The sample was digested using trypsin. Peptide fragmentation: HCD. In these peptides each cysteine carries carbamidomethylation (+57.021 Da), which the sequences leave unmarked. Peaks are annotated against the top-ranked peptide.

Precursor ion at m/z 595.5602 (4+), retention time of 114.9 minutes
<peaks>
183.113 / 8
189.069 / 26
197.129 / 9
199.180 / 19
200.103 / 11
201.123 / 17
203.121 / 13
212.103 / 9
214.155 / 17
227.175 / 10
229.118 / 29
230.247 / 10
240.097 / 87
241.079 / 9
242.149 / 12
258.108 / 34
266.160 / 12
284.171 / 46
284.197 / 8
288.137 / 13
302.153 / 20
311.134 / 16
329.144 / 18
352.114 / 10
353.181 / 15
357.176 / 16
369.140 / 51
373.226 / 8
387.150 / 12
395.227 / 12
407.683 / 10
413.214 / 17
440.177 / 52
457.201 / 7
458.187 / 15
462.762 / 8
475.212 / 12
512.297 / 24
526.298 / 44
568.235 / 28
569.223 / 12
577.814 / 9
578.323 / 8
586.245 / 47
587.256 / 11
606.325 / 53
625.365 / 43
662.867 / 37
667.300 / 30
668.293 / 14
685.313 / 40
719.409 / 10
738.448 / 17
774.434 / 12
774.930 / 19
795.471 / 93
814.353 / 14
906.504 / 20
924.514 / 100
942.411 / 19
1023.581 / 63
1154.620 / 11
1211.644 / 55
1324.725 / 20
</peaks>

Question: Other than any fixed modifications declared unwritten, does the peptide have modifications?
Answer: No modifications to list.

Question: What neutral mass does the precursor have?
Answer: First m/z − 1.00728, then × 4: 2378.212 Da.

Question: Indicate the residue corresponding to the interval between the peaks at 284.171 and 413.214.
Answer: Spacing 129.043 -> glutamate (E), residue mass 129.043.

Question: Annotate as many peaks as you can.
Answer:
y(2) +HK	284.171
y(3) +E	413.214
y(4) +L	526.298
y(5) +V	625.365
y(6) +L	738.448
y(7) +G	795.471
y(8) +E	924.514
y(8)^2	462.762
y(9) +V	1023.581
y(9)^2	512.297
y(10) +M	1154.620
y(10)^2	577.814
y(11) +G	1211.644
y(11)^2	606.325
y(12) +L	1324.725
y(12)^2	662.867
y(13)^2 +L	719.409
b(2) +EQ	258.108
b(3) +E	387.150
b(4) +A	458.187
b(5) +Q	586.245
b(6) +V	685.313
b(7) +E	814.353
b(8) +Q	942.411
y(2)-H2O	266.160
y(8)-H2O	906.504
y(14)-H2O^2	774.434
y(14)-NH3^2	774.930
b(2)-H2O	240.097
b(2)-NH3	241.079
b(3)-H2O	369.140
b(4)-H2O	440.177
b(5)-H2O	568.235
b(5)-NH3	569.223
b(6)-H2O	667.300
b(6)-NH3	668.293
internal GM	189.069
internal LL-CO	199.180
internal AQ	200.103
internal VE-CO	201.123
internal QL-CO	214.155
internal LL	227.175
internal VE	229.118
internal QL	242.149
internal LLG	284.197
internal GMV	288.137
internal LGM	302.153
internal QEA-H2O	311.134
internal QEA	329.144
internal QVE	357.176
internal QEAQ	457.201

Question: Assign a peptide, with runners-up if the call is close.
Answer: EQEAQVEQLLGMVEGLVLEHK (almost certain)

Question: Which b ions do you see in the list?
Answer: b2, b3, b4, b5, b6, b7 and b8.

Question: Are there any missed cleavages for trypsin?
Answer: No.